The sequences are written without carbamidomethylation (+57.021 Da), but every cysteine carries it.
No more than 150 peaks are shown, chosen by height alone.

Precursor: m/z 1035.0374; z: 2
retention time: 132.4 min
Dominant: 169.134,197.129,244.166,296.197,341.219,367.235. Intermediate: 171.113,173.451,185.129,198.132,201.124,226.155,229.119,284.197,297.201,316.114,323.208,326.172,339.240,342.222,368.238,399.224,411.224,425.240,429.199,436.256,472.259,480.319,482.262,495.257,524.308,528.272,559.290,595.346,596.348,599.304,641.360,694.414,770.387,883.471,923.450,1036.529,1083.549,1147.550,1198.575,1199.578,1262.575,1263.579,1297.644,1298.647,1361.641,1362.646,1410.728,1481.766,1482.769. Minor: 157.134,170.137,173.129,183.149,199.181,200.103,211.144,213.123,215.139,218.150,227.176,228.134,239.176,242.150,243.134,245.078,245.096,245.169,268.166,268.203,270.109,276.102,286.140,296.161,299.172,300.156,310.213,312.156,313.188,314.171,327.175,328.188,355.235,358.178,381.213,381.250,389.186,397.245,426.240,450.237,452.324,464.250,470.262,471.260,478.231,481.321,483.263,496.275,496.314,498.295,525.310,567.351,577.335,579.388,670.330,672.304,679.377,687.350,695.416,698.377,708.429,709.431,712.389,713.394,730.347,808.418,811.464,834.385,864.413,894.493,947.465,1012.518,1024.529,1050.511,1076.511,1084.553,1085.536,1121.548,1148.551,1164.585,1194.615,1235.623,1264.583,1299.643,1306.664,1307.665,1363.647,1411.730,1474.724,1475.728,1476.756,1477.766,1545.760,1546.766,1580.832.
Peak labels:
- y2, 244.166
- y3, 341.219
- y4, 472.259
- y5, 559.290
- y6, 687.350
- y7, 834.385
- y8, 947.465
- y9, 1076.511
- y10, 1147.550
- y11, 1262.575
- y12, 1361.641
- y13, 1474.724
- y14, 1545.760
- b2, 229.119
- b3, 326.172
- b4, 425.240
- b5, 524.308
- b6, 595.346
- b7, 708.429
- y2-H2O, 226.155
- y3-H2O, 323.208
- y6-NH3, 670.330
- y7-CH4SO, 770.387
- y8-CH4SO, 883.471
- y9-CH4SO, 1012.518
- y10-CH4SO, 1083.549
- y11-CH4SO, 1198.575
- y12-CH4SO, 1297.644
- y13-CH4SO, 1410.728
- y14-CH4SO, 1481.766
- y15-CH4SO, 1580.832
- b6-H2O, 577.335
- a2, 201.124
- a4, 397.245
- a5, 496.314
- a6, 567.351
- internal VAI, 284.197
- internal VDA, 286.140
- internal AEL-H2O, 296.161
- internal PVV, 296.197
- internal IPV, 310.213
- internal AEL, 314.171
- internal DAE, 316.114
- internal IVD, 328.188
- internal PVVA, 367.235
- internal LM(ox)Q, 389.186
- internal AIVD, 399.224
- internal DAEL, 429.199
- internal PVVAI, 480.319
- internal PVVAIV, 579.388
- y2 M+1, 245.169
- internal PVV M+1, 297.201
- b3 M+1, 327.175
- y3 M+1, 342.222
- internal PVVA M+1, 368.238
- b4 M+1, 426.240
- internal PVVAI M+1, 481.321
- b5 M+1, 525.310
- b6 M+1, 596.348
- b7 M+1, 709.431
- y10-CH4SO M+1, 1084.553
- y10 M+1, 1148.551
- y11-CH4SO M+1, 1199.578
- y11 M+1, 1263.579
- y11 M+2, 1264.583
- y12-CH4SO M+1, 1298.647
- y12-CH4SO M+2, 1299.643
- y12 M+1, 1362.646
- y12 M+2, 1363.647
- y13-CH4SO M+1, 1411.730
- y13 M+1, 1475.728
- y14-CH4SO M+1, 1482.769
- y14 M+1, 1546.766
Proposed sequence: DIPVVAIVDAELM(ox)QSMPPK (almost certain)
Molecular formula: C91H153N21O29S2 | Calculated monoisotopic mass: 2068.0585 Da | Error: +0.9 ppm | Explained intensity: 62% | Bonds covered: 16 of 18 | Species: Fusobacterium nucleatum | Measured neutral mass: 2068.060 Da | Order not shown by the fragments: D1-I2, P18-K19

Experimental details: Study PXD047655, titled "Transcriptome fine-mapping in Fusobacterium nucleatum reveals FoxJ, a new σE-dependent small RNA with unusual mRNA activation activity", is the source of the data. Species of origin: Fusobacterium nucleatum subsp. nucleatum ATCC 23726. The sample: strain: ATCC 23726; material: cells; genome: NZ_CP028109.1. Protein digestion was performed with trypsin. Measured on Orbitrap Fusion (HCD).